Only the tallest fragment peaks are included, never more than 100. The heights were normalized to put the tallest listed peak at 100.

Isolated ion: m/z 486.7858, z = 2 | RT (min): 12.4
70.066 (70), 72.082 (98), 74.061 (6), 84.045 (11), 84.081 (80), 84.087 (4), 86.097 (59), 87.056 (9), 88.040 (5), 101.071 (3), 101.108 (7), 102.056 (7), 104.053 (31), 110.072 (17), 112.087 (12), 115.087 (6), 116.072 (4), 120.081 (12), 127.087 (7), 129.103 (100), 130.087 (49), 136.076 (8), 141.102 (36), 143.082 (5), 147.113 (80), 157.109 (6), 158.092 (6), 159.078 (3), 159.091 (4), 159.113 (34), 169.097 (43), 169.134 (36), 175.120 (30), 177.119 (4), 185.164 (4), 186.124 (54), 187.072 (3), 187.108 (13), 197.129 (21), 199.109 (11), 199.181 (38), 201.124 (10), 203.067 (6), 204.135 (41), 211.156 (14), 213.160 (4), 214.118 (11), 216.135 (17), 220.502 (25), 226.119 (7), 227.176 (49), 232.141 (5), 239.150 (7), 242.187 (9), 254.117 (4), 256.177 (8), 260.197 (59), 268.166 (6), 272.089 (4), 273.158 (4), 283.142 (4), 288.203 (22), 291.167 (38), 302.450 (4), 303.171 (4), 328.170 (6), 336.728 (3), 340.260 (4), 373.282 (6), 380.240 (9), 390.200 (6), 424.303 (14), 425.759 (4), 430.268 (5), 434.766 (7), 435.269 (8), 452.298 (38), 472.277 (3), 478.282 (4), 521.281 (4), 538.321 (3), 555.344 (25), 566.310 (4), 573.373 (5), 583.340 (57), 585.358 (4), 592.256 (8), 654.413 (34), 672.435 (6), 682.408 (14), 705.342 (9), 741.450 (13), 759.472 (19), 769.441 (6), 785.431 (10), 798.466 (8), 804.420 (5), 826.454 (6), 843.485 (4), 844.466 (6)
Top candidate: RVPVMVSGK
Estimated probability: 99%
Other candidates: n/a
Mods: none
Mass error: -1.6 ppm
Explained intensity: 52%
Cleavages seen: 6 of 8
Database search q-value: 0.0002
Marked peaks: imm(P) = 70.066; imm(V) = 72.082; imm(K-NH3) = 84.081; imm(K) = 101.108; imm(M) = 104.053; imm(R-NH3) = 112.087; y1-H2O = 129.103; y1-NH3 = 130.087; y1 = 147.113; y2-H2O = 186.124; y2-NH3 = 187.108; y2 = 204.135; b2-NH3 = 239.150; b2 = 256.177; y3-H2O = 273.158; y3 = 291.167; PVM internal = 328.170; a4 = 424.303; b4-NH3 = 435.269; b4 = 452.298; y5 = 521.281; a5 = 555.344; b5-NH3 = 566.310; b5 = 583.340; a6 = 654.413; b6 = 682.408; a7 = 741.450; b7 = 769.441

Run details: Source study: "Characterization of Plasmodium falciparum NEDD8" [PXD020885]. Source organism: Saccharomyces cerevisiae. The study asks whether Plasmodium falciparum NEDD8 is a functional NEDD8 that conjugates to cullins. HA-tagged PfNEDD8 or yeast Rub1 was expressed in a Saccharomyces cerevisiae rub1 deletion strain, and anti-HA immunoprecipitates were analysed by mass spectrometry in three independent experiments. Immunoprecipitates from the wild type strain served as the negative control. Recorded for this sample: strain: BY4741; material: anti-HA immunoprecipitate of cell lysate; genotype: rub1 deletion expressing HA-tagged P. falciparum NEDD8; treatment: anti-HA immunoprecipitation; medium: YPD; extract: in-gel tryptic digest. Proteolytic enzyme: trypsin. Peptides were fragmented with HCD and the spectra were recorded on Q Exactive HF.